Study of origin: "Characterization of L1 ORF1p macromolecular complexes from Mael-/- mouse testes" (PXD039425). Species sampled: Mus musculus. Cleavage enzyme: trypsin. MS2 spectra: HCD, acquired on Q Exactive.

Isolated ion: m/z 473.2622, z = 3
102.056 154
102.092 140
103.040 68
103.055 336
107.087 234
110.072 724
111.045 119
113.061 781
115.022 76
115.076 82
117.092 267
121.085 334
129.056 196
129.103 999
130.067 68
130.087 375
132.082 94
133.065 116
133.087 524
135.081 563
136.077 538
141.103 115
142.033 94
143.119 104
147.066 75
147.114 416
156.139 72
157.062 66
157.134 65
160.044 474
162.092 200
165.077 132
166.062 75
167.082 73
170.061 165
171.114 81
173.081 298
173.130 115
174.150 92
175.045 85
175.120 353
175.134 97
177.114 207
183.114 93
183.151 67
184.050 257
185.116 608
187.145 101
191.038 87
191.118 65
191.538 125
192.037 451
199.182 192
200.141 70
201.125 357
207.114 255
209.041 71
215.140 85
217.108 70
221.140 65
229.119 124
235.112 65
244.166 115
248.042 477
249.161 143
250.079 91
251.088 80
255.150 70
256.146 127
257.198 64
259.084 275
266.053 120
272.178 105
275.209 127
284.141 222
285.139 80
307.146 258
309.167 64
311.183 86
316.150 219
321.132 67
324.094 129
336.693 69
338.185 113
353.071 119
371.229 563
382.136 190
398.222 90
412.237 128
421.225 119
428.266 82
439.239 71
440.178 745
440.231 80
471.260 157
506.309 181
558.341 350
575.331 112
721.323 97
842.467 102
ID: FSDIIFHPWKK - 90%
Modifications: none
Molecular formula: C71H100N16O15
Theoretical neutral mass: 1416.7554 Da
Precursor mass error: +6.6 ppm
Cleavages seen: 5 of 10
Protein match: Protein Aster-B (Gramd1b, Q80TI0)
Observed mass: 1416.765 Da
Order not fixed by the main ion series: F1-S2, D3-I5, F6-H7, P8-W9
Fragment matches:
- 110.07: H immonium
- 129.10: y1-H2O+
- 130.09: y1-NH3+
- 147.11: y1+
- 207.11: a2+
- 235.11: b2+
- 257.20: y2-H2O+
- 275.21: y2+
- 558.34: y4+
- 842.47: y6+